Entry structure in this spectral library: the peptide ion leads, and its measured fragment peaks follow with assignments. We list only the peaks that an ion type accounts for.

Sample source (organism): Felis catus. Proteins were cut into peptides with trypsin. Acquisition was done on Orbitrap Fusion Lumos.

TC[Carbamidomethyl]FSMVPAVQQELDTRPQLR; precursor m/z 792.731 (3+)
{104.053, 4} imm(M)
{120.081, 15} imm(F)
{141.102, 5} PA-CO internal
{169.097, 10} PA internal
{175.119, 20} y1
{219.080, 4} SM internal
{234.091, 10} a2
{235.107, 5} FS internal
{262.086, 31} b2
{268.166, 9} VPA internal
{318.146, 8} SMV internal
{385.736, 10} y6^2+
{396.224, 6} PAVQ internal
{478.176, 6} b4-H2O
{496.287, 4} y4-NH3
{513.315, 18} y4
{692.370, 4} y11^2+
{741.905, 5} y12^2+
{753.440, 10} y6-NH3
{770.463, 30} y6
{817.439, 13} y14-NH3^2+
{825.950, 100} y14^2+
{868.464, 6} y7-NH3
{875.484, 19} y15^2+
{941.005, 8} y16^2+
{984.521, 27} y17^2+
{1058.054, 25} y18^2+
{1238.649, 5} y10-NH3
Assignment confidence: almost certain, 99%

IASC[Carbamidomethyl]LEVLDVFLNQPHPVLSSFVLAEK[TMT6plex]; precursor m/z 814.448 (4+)
{120.080, 45} imm(F)
{157.133, 7} a2
{185.128, 10} b2
{185.164, 5} VL-CO internal
{213.159, 3} VL internal
{229.118, 4} EV internal
{230.170, 10} intact tag
{235.119, 4} PH internal
{243.134, 3} LE internal
{248.070, 5} SC[Carbamidomethyl] internal
{361.154, 4} SC[Carbamidomethyl]L internal
{376.275, 51} y1
{403.164, 6} C[Carbamidomethyl]LE internal
{432.191, 8} b4
{487.307, 10} y2-H2O
{490.196, 6} SC[Carbamidomethyl]LE internal
{502.233, 4} C[Carbamidomethyl]LEV internal
{505.318, 81} y2
{545.274, 4} b5
{558.344, 4} y3-H2O
{576.355, 100} y3
{656.308, 6} b6-H2O
{674.318, 10} b6
{689.439, 55} y4
{755.375, 5} b7-H2O
{773.385, 17} b7
{788.506, 6} y5
{886.469, 4} b8
{1001.494, 13} b9
{1100.561, 6} b10
{1418.839, 4} y11
Assignment confidence: almost certain, 99%